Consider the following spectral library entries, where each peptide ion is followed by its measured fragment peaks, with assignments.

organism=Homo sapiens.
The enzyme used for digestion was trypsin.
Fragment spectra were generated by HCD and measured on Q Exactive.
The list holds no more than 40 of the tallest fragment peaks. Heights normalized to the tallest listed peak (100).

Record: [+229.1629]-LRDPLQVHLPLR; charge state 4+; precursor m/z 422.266
<peaks>
101.071 : 7% (immonium Q);
110.072 : 100% (immonium H);
115.087 : 4%;
116.071 : 5%;
120.081 : 4%;
158.092 : 5% (y1-NH3);
175.119 : 39% (y1);
183.149 : 15% (int. PL-CO);
211.145 : 9% (int. PL);
223.156 : 4%;
228.171 : 4%;
230.171 : 6% (whole tag);
250.182 : 5% (b2^2);
271.177 : 7% (y2-NH3);
271.704 : 13%;
288.203 : 7% (y2);
307.695 : 19% (b3^2);
339.201 : 3% (int. PLQ);
356.222 : 6% (b4^2);
368.229 : 9% (y3-NH3);
376.278 : 8%;
385.257 : 56% (y3);
387.576 : 5%;
398.767 : 16%;
412.765 : 17% (b5^2);
444.302 : 6%;
462.797 : 22%;
476.794 : 59% (b6^2);
498.342 : 16% (y4);
512.331 : 18%;
526.326 : 11% (b7^2);
580.858 : 5%;
597.355 : 9% (b3-NH3);
614.384 : 4% (b3);
635.401 : 7% (y5);
824.507 : 5%;
924.582 : 6% (a6);
952.575 : 15% (b6);
1023.652 : 10%;
1051.631 : 6%
</peaks>
Confidence: very high, 99%

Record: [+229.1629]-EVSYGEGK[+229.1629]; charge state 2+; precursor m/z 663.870
<peaks>
110.072 : 10%;
176.160 : 5%;
188.160 : 9%;
230.113 : 5%;
230.171 : 100% (whole tag);
235.120 : 10%;
273.213 : 15%;
301.244 : 12%;
329.239 : 12%;
331.219 : 10% (a1);
359.213 : 30% (b1);
365.171 : 15%;
376.277 : 14% (y1);
433.298 : 32% (y2);
458.282 : 17% (b2);
545.316 : 13% (b3);
570.357 : 5%;
619.362 : 15% (y4);
631.369 : 4%;
649.373 : 4%;
654.862 : 4% (parent-H2O^2);
658.365 : 14%;
669.425 : 4%;
757.426 : 4%;
765.397 : 5% (b5);
830.464 : 4%;
865.437 : 4%;
869.457 : 21% (y6);
894.443 : 12% (b6);
899.450 : 4%;
968.513 : 14%;
984.540 : 5%;
996.477 : 14%;
1097.583 : 5%;
1151.593 : 6%;
1166.602 : 10%;
1167.599 : 19%;
1168.610 : 30%;
1169.623 : 59%;
1173.605 : 9%
</peaks>
Confidence: very high, 99%

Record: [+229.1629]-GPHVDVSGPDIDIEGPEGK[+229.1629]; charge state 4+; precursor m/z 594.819
<peaks>
102.056 : 24% (immonium E);
110.072 : 32% (immonium H);
120.081 : 38%;
136.076 : 31%;
155.082 : 21% (int. GP);
175.119 : 29%;
201.124 : 13%;
213.087 : 22% (int. PD);
218.647 : 14%;
227.103 : 13% (int. PE);
230.171 : 55% (whole tag);
272.172 : 16%;
288.204 : 31%;
290.159 : 17%;
330.201 : 27% (y4^2);
368.204 : 53% (b5^2);
376.276 : 57% (y1);
417.739 : 16% (b6^2);
433.298 : 100% (y2);
441.199 : 18% (int. PDID);
480.760 : 16% (b8-H2O^2);
489.764 : 20% (b8^2);
505.321 : 15%;
521.305 : 23% (b3);
544.331 : 18% (y3-H2O);
545.316 : 20% (y3-NH3);
562.341 : 42% (y3);
579.310 : 13%;
620.373 : 17% (b4);
659.394 : 33% (y4);
673.409 : 26%;
709.860 : 36% (b12^2);
716.415 : 36% (y5);
735.401 : 42% (b5);
834.470 : 22% (b6);
845.453 : 16% (y6);
869.359 : 13%;
899.477 : 16%;
921.501 : 16% (b7);
978.526 : 16% (b8)
</peaks>
Confidence: very high, 99%